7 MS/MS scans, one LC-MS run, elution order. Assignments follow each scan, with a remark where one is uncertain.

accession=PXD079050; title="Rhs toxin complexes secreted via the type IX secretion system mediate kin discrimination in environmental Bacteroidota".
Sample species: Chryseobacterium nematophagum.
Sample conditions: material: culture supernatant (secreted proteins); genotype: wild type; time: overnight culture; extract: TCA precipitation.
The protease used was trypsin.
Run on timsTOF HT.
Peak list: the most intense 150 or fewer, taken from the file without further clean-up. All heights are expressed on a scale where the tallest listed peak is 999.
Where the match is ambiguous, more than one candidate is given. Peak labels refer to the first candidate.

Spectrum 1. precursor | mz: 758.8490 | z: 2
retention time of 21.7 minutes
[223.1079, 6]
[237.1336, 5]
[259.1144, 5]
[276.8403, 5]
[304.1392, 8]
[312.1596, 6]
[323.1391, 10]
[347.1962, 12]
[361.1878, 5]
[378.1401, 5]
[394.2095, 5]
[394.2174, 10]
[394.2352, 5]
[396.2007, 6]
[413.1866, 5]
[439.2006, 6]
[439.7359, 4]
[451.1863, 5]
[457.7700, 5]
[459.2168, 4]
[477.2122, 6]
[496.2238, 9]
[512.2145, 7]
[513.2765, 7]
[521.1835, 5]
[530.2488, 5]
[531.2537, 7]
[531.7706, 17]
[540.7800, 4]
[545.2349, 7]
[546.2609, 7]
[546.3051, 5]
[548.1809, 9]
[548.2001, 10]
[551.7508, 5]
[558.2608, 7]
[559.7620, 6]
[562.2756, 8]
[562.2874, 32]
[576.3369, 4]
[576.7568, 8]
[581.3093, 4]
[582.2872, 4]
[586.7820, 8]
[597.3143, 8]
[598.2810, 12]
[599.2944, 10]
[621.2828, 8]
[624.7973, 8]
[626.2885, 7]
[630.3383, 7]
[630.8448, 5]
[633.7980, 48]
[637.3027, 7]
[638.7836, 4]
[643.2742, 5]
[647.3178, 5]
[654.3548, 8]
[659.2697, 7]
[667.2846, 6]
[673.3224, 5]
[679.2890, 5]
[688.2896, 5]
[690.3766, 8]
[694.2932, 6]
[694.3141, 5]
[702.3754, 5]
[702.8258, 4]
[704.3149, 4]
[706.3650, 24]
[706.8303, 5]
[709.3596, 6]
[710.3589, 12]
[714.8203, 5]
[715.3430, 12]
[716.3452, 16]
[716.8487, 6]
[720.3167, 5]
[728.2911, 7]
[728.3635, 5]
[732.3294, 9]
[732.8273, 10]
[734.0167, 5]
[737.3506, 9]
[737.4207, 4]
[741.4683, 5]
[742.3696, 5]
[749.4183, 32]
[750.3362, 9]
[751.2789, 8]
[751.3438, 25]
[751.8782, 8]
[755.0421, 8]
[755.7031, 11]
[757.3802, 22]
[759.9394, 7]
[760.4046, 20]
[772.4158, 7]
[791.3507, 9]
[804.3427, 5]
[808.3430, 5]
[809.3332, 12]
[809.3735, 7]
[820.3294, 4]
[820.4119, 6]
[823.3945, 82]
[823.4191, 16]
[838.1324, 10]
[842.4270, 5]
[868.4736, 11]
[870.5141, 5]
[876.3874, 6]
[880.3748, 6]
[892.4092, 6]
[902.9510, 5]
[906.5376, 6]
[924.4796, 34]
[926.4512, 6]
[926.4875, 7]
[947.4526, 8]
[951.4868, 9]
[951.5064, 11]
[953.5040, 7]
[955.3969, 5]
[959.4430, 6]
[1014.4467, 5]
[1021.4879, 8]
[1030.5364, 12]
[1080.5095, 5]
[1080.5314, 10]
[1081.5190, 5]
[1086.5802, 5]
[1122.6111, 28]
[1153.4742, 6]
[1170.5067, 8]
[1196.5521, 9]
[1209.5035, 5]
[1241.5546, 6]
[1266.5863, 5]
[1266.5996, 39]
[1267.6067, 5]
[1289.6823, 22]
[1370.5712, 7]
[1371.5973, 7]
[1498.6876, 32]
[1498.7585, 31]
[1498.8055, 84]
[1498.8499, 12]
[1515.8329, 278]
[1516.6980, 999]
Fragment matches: 223.1079 a2 | 347.1962 y3 | 531.7706 y9-H2O^2 | 540.7800 y9^2 | 548.2001 b5-H2O | 562.2874 y5 | 576.7568 b10-H2O^2 | 598.2810 y10^2 | 621.2828 b11^2 | 624.7973 y11-H2O^2 | 633.7980 y11^2 | 694.3141 b6 | 706.8303 y12-NH3^2 | 709.3596 y6 | 715.3430 y12^2 | 750.3362 prec-NH3^2 | 808.3430 b7 | 823.3945 y7 | 951.5064 y8 | 1080.5314 y9 | 1153.4742 b10-NH3 | 1170.5067 b10 | 1241.5546 b11 | 1266.5996 y11 | 1267.6067 y11+i | 1370.5712 b12 | 1516.6980 prec
Putative peptide: SYADEKNFSQAEK, probability 0.90
Calculated mass: 1515.6842 Da; Precursor error: -0.5 ppm; Measured neutral mass: 1515.683 Da; Residues the ladder does not order: S9-Q10

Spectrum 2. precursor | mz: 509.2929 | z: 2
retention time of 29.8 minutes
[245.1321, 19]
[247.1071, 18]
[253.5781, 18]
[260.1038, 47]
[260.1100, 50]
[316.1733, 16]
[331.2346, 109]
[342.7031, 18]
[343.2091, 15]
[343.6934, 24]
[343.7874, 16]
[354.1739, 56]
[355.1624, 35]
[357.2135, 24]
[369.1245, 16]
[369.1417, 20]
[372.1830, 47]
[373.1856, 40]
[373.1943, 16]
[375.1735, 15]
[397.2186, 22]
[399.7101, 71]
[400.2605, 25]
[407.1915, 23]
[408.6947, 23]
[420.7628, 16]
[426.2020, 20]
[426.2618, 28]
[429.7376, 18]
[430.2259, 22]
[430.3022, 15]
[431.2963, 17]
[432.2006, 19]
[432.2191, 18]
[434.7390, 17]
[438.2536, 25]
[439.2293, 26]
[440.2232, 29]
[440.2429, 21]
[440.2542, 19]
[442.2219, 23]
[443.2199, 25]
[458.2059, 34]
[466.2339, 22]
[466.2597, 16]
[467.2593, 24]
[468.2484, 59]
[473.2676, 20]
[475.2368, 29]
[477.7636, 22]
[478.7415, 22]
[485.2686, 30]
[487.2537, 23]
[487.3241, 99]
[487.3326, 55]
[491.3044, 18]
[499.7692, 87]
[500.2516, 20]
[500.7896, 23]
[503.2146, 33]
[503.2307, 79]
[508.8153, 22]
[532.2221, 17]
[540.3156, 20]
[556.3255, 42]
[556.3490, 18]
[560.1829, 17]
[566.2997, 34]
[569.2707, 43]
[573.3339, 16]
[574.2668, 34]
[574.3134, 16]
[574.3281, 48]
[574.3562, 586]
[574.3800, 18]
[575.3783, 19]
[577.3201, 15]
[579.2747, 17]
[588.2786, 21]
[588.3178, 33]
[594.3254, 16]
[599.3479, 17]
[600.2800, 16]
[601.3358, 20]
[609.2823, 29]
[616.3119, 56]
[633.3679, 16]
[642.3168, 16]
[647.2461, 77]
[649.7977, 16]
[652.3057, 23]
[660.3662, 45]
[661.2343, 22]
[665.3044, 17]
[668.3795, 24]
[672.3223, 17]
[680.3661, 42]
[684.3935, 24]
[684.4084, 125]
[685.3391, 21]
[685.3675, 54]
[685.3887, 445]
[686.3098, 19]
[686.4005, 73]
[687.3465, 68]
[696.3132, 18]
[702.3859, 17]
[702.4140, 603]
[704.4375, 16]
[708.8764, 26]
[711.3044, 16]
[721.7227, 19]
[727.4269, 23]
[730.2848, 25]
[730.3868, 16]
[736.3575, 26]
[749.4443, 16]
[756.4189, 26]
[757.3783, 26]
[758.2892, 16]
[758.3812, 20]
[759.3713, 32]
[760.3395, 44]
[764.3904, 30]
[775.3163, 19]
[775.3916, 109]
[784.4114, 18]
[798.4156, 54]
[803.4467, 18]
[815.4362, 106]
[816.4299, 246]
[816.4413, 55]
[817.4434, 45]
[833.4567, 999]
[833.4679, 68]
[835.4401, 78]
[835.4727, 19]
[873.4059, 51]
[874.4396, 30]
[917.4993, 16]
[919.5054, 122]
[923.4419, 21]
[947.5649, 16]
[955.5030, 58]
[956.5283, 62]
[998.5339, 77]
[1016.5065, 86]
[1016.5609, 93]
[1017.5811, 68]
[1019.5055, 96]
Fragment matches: 245.1321 int LM | 316.1733 b3 | 331.2346 y3 | 342.7031 y7-H2O^2 | 357.2135 int SGVI | 430.3022 y4 | 487.3241 y5 | 556.3490 y6-H2O | 574.3562 y6 | 588.2786 b6 | 684.4084 y7-H2O | 685.3887 y7-NH3 | 687.3465 b7 | 702.4140 y7 | 815.4362 y8-H2O | 816.4299 y8-NH3 | 816.4413 y8-H2O+i | 817.4434 y8-H2O+2i | 833.4567 y8 | 1017.5811 prec
Putative peptide: ALMQSGVIAK, probability 0.99
Calculated mass: 1016.5689 Da; Precursor error: +2.4 ppm; Measured neutral mass: 1016.571 Da; Residues the ladder does not order: A1-L2, I8-K10

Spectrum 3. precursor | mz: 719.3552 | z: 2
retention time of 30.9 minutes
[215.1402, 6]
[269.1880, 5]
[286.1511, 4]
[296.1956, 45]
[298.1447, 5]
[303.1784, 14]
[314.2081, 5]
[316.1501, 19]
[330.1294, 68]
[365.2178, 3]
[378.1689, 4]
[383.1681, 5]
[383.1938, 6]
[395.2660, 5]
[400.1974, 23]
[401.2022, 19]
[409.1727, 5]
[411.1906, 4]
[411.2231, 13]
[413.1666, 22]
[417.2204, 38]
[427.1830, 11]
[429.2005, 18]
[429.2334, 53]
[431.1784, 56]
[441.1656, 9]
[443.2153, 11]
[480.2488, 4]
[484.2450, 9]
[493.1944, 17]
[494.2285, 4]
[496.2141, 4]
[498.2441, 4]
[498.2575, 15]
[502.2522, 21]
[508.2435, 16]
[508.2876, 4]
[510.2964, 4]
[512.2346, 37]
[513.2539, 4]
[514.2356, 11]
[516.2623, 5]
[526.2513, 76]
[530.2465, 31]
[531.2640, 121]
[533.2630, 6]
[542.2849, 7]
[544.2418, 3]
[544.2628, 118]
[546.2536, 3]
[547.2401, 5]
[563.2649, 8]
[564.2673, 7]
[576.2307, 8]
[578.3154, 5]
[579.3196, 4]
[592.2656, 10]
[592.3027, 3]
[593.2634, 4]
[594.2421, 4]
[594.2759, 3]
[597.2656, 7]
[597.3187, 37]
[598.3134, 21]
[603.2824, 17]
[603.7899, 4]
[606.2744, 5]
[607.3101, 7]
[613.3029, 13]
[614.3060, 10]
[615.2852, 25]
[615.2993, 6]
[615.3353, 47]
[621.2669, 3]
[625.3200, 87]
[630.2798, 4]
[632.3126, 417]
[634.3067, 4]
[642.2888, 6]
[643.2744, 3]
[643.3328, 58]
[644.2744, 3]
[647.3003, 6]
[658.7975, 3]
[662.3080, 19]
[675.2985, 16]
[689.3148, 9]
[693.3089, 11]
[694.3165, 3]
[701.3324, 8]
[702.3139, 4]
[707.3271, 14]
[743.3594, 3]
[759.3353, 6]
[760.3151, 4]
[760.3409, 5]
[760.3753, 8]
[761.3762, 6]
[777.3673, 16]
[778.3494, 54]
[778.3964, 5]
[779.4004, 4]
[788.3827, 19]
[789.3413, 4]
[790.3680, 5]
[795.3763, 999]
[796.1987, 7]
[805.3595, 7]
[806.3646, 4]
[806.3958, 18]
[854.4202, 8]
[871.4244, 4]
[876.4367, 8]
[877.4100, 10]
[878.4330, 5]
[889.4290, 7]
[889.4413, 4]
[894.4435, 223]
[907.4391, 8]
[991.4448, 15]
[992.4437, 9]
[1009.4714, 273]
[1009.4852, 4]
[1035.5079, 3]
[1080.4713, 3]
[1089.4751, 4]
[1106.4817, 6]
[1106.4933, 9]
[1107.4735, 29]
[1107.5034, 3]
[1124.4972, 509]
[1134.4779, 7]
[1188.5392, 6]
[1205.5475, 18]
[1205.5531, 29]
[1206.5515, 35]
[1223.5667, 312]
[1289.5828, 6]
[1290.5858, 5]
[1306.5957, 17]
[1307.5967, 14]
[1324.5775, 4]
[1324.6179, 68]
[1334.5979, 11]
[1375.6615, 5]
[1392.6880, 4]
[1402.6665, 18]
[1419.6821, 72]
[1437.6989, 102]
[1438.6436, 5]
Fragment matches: 215.1402 b2 | 286.1511 y2-NH3 | 296.1956 b3-H2O | 303.1784 y2 | 314.2081 b3 | 316.1501 int TVD | 330.1294 int VDD | 378.1689 int DVY | 400.1974 y3-NH3 | 411.2231 b4-H2O | 417.2204 y3 | 429.2005 int VDDV | 429.2334 b4 | 431.1784 int TVDD | 493.1944 int DDVY | 513.2539 y4-H2O | 514.2356 y4-NH3 | 526.2513 b5-H2O | 531.2640 y4 | 544.2628 b5 | 603.2824 y10-H2O^2 | 603.7899 y10-H2O^2+i | 615.2852 y5-NH3 | 615.3353 a6 | 625.3200 b6-H2O | 632.3126 y5 | 643.3328 b6 | 777.3673 y6-H2O | 778.3494 y6-NH3 | 778.3964 a7 | 779.4004 a7+i | 788.3827 b7-H2O | 795.3763 y6 | 806.3958 b7 | 876.4367 y7-H2O | 877.4100 y7-NH3 | 889.4290 b8-H2O | 894.4435 y7 | 907.4391 b8 | 1009.4714 y8 | 1106.4933 y9-H2O | 1107.4735 y9-NH3 | 1107.5034 y9-H2O+i | 1124.4972 y9 | 1205.5531 y10-H2O | 1206.5515 y10-NH3 | 1223.5667 y10 | 1306.5957 y11-H2O | 1307.5967 y11-H2O+i | 1324.6179 y11 | 1437.6989 prec
Putative peptide: LTVDDVYTNNQR, probability 0.99
Calculated mass: 1436.6896 Da; Precursor error: +4.4 ppm; Measured neutral mass: 1436.696 Da; Residues the ladder does not order: Q11-R12

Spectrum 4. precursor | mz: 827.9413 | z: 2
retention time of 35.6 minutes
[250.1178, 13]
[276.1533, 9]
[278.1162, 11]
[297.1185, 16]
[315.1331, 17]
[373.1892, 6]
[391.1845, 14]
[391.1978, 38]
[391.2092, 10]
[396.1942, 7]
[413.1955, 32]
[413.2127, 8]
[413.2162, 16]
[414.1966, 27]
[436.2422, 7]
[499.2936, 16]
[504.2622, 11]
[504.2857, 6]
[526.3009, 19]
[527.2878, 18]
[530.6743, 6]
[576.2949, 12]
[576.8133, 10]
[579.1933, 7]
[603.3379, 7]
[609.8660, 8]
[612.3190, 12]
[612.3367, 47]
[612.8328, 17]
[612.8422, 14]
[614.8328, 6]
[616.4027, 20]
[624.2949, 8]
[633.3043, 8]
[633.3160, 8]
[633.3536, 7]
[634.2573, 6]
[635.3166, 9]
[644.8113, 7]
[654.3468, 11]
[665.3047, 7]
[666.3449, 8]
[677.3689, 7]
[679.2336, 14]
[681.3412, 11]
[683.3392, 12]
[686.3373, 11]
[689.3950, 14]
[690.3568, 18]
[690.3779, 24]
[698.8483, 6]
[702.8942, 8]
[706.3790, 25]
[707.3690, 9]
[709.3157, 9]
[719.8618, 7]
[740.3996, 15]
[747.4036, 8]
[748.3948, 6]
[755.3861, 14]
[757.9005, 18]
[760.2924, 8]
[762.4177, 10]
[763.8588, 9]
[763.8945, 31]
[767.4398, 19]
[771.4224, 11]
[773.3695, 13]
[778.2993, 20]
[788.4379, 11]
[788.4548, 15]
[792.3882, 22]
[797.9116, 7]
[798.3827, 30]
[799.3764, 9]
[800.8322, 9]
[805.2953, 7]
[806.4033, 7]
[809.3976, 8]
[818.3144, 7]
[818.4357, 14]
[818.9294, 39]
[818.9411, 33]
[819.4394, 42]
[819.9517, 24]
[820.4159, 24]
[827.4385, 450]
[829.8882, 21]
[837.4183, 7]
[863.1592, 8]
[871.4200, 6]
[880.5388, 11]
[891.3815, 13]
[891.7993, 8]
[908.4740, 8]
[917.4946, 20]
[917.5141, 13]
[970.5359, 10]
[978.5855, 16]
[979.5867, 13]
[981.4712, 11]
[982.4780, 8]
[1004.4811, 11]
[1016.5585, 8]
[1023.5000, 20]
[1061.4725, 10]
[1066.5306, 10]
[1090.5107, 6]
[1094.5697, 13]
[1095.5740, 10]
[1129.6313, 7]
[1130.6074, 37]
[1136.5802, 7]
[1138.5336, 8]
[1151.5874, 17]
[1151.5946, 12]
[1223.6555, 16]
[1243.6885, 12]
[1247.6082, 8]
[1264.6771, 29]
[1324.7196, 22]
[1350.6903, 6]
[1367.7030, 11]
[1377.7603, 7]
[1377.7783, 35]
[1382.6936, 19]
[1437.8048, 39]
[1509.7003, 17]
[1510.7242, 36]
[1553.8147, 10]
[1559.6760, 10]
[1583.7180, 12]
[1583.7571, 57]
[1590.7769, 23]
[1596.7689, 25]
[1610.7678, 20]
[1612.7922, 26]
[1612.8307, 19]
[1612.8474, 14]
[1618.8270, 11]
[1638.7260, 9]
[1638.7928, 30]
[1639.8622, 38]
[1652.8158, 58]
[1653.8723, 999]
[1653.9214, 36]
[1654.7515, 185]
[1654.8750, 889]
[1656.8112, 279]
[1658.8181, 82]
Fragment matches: 250.1178 a2 | 276.1533 y2 | 278.1162 b2 | 373.1892 b3-H2O | 391.1845 y3 | 391.1978 b3 | 504.2622 y4 | 504.2857 b4 | 576.2949 y9^2 | 633.3043 y5 | 689.3950 y11^2 | 690.3568 b11^2 | 747.4036 b6 | 762.4177 y12-NH3^2 | 818.9294 prec-H2O^2 | 908.4740 y7 | 1023.5000 y8 | 1151.5946 b9 | 1264.6771 b10 | 1377.7783 y11 | 1654.8750 prec
Putative peptide: NYLIKDFKELDEK, probability 0.90
Calculated mass: 1653.8614 Da; Precursor error: +4.0 ppm; Measured neutral mass: 1653.868 Da; Residues the ladder does not order: N1-Y2, F7-K8, E12-K13

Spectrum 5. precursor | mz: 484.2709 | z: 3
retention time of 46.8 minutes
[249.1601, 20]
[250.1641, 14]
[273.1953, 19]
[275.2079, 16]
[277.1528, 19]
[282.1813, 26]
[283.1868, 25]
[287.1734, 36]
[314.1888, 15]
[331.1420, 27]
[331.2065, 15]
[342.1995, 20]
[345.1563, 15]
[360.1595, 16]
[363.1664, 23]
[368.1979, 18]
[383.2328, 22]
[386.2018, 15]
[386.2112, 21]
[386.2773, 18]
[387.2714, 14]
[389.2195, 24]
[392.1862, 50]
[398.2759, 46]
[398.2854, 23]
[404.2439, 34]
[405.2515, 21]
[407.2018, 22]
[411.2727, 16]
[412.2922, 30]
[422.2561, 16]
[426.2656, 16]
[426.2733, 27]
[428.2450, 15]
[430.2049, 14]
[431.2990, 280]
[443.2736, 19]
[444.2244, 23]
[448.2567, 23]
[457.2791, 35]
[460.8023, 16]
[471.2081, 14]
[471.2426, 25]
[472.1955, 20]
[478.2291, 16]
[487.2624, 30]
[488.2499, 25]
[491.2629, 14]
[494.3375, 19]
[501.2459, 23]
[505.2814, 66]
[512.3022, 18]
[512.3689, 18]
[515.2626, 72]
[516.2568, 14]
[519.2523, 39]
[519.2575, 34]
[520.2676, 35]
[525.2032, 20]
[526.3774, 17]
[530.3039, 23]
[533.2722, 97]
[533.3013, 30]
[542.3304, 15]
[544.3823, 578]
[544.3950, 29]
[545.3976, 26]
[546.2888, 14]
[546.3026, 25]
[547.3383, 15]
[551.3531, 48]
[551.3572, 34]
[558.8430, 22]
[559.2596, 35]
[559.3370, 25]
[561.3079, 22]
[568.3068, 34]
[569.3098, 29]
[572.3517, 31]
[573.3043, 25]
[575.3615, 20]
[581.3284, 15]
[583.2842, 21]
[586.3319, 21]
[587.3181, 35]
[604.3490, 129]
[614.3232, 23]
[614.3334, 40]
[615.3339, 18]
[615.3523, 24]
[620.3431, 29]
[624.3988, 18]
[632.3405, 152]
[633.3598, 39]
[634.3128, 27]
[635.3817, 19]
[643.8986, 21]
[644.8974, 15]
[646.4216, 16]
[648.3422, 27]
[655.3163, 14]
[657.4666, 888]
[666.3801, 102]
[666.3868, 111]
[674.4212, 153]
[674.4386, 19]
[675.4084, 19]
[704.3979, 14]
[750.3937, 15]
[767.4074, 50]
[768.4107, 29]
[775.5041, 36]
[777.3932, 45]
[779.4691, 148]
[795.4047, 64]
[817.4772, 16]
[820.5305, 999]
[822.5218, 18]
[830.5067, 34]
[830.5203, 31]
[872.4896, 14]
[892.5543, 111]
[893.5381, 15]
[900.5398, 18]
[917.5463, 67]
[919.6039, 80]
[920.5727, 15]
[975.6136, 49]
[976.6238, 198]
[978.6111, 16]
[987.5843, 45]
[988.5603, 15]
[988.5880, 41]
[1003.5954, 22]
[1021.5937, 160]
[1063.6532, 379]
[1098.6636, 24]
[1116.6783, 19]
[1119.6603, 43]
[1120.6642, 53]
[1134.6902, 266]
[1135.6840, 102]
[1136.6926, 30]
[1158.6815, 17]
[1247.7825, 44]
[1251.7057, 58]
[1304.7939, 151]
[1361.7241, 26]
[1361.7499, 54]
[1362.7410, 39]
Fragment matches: 275.2079 y2 | 331.1420 b3 | 551.3531 y4 | 559.2596 b5 | 655.3163 b6-NH3 | 666.3801 y5 | 767.4074 b7-H2O | 768.4107 b7-H2O+i | 779.4691 y6 | 892.5543 y7 | 1003.5954 y8-H2O | 1021.5937 y8 | 1120.6642 y9 | 1251.7057 y10 | 1361.7499 y11-H2O
Putative peptide: AQMVELIDYLKK, probability 0.90
Calculated mass: 1449.7901 Da; Precursor error: +0.5 ppm; Measured neutral mass: 1449.791 Da; Residues the ladder does not order: A1-Q2, Y9-L10

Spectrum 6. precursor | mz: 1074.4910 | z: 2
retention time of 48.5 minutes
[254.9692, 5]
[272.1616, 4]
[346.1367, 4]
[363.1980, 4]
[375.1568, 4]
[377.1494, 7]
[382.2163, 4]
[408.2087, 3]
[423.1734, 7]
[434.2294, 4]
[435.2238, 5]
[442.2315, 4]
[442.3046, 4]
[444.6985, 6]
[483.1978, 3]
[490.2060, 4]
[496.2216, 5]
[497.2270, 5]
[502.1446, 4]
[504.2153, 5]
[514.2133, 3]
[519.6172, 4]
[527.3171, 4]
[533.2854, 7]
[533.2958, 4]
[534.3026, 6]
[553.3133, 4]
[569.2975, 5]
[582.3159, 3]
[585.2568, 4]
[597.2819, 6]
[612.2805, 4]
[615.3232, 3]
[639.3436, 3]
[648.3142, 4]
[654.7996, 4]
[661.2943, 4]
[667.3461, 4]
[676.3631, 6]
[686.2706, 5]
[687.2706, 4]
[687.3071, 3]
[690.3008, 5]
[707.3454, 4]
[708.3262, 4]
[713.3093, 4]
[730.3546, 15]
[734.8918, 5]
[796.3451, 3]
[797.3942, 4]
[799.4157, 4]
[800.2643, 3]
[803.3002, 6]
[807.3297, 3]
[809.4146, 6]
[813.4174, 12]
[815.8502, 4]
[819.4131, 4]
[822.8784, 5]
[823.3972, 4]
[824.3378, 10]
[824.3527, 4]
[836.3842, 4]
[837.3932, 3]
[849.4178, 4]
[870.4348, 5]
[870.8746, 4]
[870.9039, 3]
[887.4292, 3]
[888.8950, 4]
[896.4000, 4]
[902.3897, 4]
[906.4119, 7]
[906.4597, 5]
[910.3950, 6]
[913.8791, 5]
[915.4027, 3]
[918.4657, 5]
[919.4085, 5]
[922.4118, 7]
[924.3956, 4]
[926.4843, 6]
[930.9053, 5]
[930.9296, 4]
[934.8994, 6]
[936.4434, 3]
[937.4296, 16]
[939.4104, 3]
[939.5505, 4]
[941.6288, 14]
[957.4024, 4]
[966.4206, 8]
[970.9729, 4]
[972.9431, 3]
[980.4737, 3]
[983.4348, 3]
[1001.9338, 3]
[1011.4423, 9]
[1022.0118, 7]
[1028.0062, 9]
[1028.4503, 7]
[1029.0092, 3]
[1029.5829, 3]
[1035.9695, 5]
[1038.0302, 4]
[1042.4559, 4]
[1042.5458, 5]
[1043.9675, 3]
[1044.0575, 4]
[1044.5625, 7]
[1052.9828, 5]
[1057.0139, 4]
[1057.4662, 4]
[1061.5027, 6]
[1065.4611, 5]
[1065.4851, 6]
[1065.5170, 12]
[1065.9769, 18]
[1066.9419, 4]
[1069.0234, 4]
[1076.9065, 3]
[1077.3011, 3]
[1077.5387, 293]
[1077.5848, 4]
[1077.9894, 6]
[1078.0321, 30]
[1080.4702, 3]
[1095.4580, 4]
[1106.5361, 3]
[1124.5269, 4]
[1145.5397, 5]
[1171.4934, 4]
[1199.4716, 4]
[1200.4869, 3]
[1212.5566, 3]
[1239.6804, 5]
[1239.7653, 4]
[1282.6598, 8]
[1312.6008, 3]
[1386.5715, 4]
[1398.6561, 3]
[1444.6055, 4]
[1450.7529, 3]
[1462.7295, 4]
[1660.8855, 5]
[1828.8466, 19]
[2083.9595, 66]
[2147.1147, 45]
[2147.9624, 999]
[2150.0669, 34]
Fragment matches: 377.1494 b4 | 434.2294 y4 | 533.2958 y5 | 597.2819 y11-H2O^2 | 648.3142 y6 | 796.3451 a7 | 824.3378 b7 | 836.3842 y8 | 837.3932 y8+i | 906.4119 y16-NH3^2 | 919.4085 b8-H2O | 937.4296 b8 | 1065.4851 prec-H2O^2 | 1065.9769 prec-NH3^2 | 1171.4934 a10 | 1199.4716 b10 | 1828.8466 y16 | 2147.9624 prec
Putative peptide: GFDGFYHLM(ox)DLTSDVSEAK, probability 0.60 or other, probability 0.40
Measured neutral mass: 2146.967 Da

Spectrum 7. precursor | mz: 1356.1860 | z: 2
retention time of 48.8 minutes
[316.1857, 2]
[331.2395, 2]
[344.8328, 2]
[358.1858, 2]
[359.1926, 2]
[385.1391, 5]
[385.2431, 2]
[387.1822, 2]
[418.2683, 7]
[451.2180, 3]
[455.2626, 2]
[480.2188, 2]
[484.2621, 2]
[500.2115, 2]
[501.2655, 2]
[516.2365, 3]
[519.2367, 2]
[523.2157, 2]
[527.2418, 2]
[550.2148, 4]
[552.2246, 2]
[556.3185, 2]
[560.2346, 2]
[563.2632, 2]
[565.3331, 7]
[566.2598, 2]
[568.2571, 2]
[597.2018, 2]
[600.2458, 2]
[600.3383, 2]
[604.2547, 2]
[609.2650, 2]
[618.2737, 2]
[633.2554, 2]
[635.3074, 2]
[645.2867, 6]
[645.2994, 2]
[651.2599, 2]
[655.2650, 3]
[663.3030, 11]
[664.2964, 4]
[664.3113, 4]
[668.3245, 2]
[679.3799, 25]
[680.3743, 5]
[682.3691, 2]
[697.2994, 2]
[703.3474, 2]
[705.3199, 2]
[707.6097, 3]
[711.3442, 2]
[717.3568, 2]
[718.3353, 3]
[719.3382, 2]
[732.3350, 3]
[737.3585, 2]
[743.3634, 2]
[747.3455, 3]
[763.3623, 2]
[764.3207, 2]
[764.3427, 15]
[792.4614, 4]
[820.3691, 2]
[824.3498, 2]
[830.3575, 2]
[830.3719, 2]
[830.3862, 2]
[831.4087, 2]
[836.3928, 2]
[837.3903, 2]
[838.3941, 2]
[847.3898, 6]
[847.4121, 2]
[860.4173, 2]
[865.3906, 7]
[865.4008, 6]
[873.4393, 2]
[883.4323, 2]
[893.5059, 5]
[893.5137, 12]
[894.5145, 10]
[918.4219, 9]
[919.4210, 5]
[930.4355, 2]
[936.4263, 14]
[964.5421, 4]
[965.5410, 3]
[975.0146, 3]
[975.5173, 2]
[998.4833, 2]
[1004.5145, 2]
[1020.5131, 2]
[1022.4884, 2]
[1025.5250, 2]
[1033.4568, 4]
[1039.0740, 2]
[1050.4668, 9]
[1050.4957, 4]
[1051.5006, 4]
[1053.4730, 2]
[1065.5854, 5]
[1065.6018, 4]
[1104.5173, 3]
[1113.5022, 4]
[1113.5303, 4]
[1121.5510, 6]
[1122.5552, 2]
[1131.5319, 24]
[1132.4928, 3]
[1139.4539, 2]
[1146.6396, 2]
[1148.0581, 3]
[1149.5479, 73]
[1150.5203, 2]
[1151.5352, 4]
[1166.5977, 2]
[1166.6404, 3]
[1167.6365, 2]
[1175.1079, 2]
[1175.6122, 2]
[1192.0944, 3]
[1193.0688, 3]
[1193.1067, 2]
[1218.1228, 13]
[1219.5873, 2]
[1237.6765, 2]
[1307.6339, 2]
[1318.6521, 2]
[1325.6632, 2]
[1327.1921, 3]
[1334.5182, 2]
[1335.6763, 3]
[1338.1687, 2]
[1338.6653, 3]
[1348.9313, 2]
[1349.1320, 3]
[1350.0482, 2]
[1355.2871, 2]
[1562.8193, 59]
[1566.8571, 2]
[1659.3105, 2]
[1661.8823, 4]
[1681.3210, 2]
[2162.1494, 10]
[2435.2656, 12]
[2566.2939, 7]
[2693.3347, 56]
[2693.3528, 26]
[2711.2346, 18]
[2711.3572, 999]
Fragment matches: 331.2395 y3 | 418.2683 y4 | 550.2148 b5 | 565.3331 y5 | 635.3074 a6 | 645.2867 b6-H2O | 663.3030 b6 | 664.3113 b6+i | 679.3799 y6 | 764.3427 b7 | 792.4614 y7 | 847.3898 b8-H2O | 865.4008 b8 | 893.5137 y8 | 894.5145 y8+i | 918.4219 b9-H2O | 919.4210 b9-H2O+i | 936.4263 b9 | 964.5421 y9 | 965.5410 y9+i | 1022.4884 a10 | 1033.4568 b10-NH3 | 1050.4668 b10 | 1065.6018 y10 | 1121.5510 a11 | 1122.5552 a11+i | 1131.5319 b11-H2O | 1149.5479 b11 | 1166.6404 y11 | 1167.6365 y11+i | 1218.1228 y24^2 | 1237.6765 y12 | 1562.8193 y15 | 1661.8823 y16 | 2162.1494 y21 | 2435.2656 y24 | 2711.3572 prec
Putative peptide: FESGEITTANVPNNATTATLNFSLAK, probability 0.90
Calculated mass: 2710.3450 Da; Precursor error: +4.6 ppm; Measured neutral mass: 2710.357 Da; Residues the ladder does not order: F1-E2, S3-E5, P12-N14, L24-K26